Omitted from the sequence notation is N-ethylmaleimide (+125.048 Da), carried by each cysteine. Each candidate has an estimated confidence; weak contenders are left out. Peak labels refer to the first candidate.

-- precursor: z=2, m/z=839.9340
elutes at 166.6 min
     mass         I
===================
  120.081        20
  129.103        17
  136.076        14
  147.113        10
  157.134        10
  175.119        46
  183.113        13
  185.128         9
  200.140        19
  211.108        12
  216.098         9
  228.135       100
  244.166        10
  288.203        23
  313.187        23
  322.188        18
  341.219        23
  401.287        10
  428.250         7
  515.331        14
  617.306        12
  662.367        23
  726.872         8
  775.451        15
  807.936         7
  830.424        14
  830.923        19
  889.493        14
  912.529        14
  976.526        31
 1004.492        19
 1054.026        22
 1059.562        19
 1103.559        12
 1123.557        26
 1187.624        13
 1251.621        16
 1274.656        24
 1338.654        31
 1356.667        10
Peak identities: y1 (175.119), a2 (200.140), b2-17 (211.108), int(SQ) (216.098), b2 (228.135), y2 (288.203), b3 (341.219), y3 (401.287), b4 (428.250), y4 (515.331), y10-18^2+ (617.306), y5 (662.367), y6 (775.451), parent-64^2+ (807.936), parent-18^2+ (830.923), y7 (889.493), y8-64 (912.529), y8 (976.526), y9-64 (1059.562), y9 (1123.557), y10-64 (1187.624), y10 (1251.621), y11-64 (1274.656), y11 (1338.654)
Peptide: LNLSQM(ox)SNLM(ox)NLLR
Conf.: 99%
Mods: oxidation on M6 and oxidation on M10
Calculated mass: 1677.8542 Da
Precursor mass error: -0.5 ppm
Bonds covered: 12 of 13
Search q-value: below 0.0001
Protein match: Karst, isoform E (kst, A8JNJ6)
Residues: 544-557
Taxon: Drosophila melanogaster
Stretches of unproven order: L1-N2

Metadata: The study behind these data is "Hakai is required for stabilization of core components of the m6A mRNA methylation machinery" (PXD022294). Sample organism: Drosophila melanogaster. The sample: strain: S2R+; material: cells; genotype: control knockdown (lacZ dsRNA). Digestion of the proteins employed trypsin. Acquired on Q Exactive Plus with HCD.